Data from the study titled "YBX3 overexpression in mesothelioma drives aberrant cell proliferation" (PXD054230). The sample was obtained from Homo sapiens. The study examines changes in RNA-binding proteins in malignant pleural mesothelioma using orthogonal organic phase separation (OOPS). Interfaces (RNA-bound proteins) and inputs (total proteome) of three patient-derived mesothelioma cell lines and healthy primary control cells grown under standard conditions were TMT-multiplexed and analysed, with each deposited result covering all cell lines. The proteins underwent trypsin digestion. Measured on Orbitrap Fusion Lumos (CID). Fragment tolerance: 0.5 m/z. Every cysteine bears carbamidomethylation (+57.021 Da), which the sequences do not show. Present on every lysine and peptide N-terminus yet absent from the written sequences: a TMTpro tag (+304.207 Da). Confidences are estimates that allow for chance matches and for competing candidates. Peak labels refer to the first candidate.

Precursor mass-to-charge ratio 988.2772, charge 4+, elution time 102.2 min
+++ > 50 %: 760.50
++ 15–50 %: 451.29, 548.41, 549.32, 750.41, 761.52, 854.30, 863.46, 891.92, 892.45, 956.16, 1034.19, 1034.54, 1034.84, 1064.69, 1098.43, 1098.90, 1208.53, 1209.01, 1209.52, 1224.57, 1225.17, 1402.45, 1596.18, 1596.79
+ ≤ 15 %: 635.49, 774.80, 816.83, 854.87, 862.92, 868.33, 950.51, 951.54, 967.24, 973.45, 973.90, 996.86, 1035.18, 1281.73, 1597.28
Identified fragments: 451.29 [y1]; 548.41 [b2-H2O]; 549.32 [b2-H2O 13C]; 760.50 [y4]; 761.52 [y4 13C]; 863.46 [b10++]; 950.51 [b6]; 1224.57 [b16++]; 1596.18 [b22++]
Best match: TCGDVLDNLKGDCYQVLIEDCIPVLK 0.60
Neutral mass: 3949.080 Da